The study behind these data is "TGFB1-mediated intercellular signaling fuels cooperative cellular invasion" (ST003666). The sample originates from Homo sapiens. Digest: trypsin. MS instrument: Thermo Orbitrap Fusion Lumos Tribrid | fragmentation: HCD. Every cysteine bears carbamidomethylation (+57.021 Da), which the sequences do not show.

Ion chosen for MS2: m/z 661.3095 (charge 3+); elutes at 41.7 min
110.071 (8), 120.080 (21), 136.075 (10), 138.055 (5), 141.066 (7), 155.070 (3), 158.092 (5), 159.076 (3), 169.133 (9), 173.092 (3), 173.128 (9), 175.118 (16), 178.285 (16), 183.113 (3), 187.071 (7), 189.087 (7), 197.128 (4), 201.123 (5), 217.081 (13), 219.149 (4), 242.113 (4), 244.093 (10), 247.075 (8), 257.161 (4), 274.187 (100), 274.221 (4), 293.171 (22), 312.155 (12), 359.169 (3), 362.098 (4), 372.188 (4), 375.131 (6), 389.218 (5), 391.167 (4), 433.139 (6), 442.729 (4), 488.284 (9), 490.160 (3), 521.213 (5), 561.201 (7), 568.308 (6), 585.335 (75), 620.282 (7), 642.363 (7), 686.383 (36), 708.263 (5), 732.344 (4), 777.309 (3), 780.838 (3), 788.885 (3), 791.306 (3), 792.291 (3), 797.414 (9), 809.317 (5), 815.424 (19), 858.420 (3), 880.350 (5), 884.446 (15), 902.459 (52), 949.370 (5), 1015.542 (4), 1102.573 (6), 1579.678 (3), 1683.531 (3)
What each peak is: F immonium (120.08), y1-17 (158.09), a2 (159.08), internal PV-28 (169.13), internal TA (173.09), internal SI-28 (173.13), y1 (175.12), internal SI-18 (183.11), b2 (187.07), internal SE-28 (189.09), internal PV (197.13), internal SI (201.12), internal SE (217.08), internal DQ (244.09), internal DM (247.08), y2-17 (257.16), y2 (274.19), y5^2 (293.17), internal PVD (312.16), y3-17 (372.19), internal MDQ (375.13), y3 (389.22), b4 (433.14), y8-18^2 (442.73), y4 (488.28), internal DMDQ (490.16), b5 (561.20), y5-17 (568.31), y5 (585.34), y6 (686.38), b6 (708.26), b7-18 (791.31), b7-17 (792.29), y7-18 (797.41), b7 (809.32), y7 (815.42), b8 (880.35), y8-18 (884.45), y8 (902.46), b9-18 (949.37), y9 (1015.54), y10 (1102.57)
Proposed peptides:
1) ADMDQFTASISETPVDVR 99%
Modifications: none
Chemical formula: C83H132N22O32S
Explained intensity: 83%
Bonds covered: 15 of 17
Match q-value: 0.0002
Source protein: Amyloid beta precursor like protein 2 (APLP2, Q06481)
Measured neutral mass: 1980.907 Da